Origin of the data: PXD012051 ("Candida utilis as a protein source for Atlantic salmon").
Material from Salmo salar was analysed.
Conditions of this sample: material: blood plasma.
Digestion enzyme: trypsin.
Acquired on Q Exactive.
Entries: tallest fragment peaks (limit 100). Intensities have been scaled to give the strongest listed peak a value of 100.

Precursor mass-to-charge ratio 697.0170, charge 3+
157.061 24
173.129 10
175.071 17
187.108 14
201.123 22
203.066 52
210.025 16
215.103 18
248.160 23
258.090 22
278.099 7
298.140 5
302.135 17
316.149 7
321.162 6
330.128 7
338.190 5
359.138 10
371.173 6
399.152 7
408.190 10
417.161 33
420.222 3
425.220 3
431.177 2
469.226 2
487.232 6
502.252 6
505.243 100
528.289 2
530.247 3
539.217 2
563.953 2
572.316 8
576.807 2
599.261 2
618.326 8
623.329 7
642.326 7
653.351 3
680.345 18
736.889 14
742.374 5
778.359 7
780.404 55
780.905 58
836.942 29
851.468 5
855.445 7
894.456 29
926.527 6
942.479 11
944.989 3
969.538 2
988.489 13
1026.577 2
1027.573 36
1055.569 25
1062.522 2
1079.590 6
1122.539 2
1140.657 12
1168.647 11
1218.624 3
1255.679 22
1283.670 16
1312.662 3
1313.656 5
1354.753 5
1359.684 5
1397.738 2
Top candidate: SDVDISINTRPIC[+57.0215]IPC[+57.0215]TK
Match confidence: firm
Close rivals: none in contention
Monoisotopic mass: 2088.0344 Da
Error: -2.5 ppm
Explained intensity: 69%
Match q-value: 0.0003
Taxon: Salmo salar
Labelled peaks: 173.129 = int(IS-CO), 175.071 = a2, 187.108 = int(DV-CO), 201.123 = int(IS), 203.066 = b2, 215.103 = int(DV), 248.160 = y2, 258.090 = int(PC[+57.0215]), 298.140 = int(DIS-H2O), 302.135 = b3, 316.149 = int(DIS), 330.128 = int(DVD), 359.138 = int(PC[+57.0215]T), 371.173 = int(PIC[+57.0215]), 399.152 = b4-H2O, 408.190 = y3, 417.161 = b4, 487.232 = y4-H2O, 502.252 = a5, 505.243 = y4, 530.247 = b5, 599.261 = b6-H2O, 618.326 = y5, 623.329 = y10++, 680.345 = y11++, 736.889 = y12++, 778.359 = y6, 780.404 = y13++, 780.905 = y13++ isotope, 836.942 = y14++, 894.456 = y15++, 988.489 = y8, 1359.684 = y11